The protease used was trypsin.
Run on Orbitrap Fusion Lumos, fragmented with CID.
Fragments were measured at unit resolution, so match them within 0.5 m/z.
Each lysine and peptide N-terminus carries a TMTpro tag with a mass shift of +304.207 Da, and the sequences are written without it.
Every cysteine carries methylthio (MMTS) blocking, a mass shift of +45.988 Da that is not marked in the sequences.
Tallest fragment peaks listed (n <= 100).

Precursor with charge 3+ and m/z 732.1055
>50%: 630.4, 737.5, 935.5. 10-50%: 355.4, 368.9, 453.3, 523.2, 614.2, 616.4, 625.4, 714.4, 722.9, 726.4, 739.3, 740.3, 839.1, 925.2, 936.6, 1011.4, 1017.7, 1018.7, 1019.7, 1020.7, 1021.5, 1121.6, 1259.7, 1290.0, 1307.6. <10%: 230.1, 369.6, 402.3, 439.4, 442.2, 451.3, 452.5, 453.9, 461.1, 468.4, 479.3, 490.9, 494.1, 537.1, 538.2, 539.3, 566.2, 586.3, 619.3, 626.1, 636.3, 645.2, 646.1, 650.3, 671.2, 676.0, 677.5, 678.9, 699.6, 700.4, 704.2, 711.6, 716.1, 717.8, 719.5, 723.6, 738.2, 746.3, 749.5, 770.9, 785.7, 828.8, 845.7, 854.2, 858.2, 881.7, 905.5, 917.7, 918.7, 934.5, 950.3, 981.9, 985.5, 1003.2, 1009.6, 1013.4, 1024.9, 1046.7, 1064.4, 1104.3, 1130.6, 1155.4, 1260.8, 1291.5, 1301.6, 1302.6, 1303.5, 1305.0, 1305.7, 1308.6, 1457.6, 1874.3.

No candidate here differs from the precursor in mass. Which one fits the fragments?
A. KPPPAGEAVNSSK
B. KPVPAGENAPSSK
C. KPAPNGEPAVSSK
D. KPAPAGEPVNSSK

D; KPAPAGEPVNSSK.

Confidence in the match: very strong, 99%
Peak identities:
y1 +K: 451.3
y3 +SS: 625.4
y4 +N: 739.3
y6 +PV: 935.5
y6++: 468.4
y7 +E: 1064.4
y8 +G: 1121.6
y10++ +PA: 645.2
y12 +PA: 1457.6
b1 +K: 737.5
b3 +PA: 905.5
b3++: 453.3
b6 +PAG: 1130.6
b7 +E: 1259.7
b7++: 630.4
b8++ +P: 678.9
b10++ +VN: 785.7
y10-H2O++: 636.3
b9-H2O++: 719.5
precursor-H2O+++: 726.4
y4 isotope: 740.3
y6 isotope: 936.6
b7 isotope: 1260.8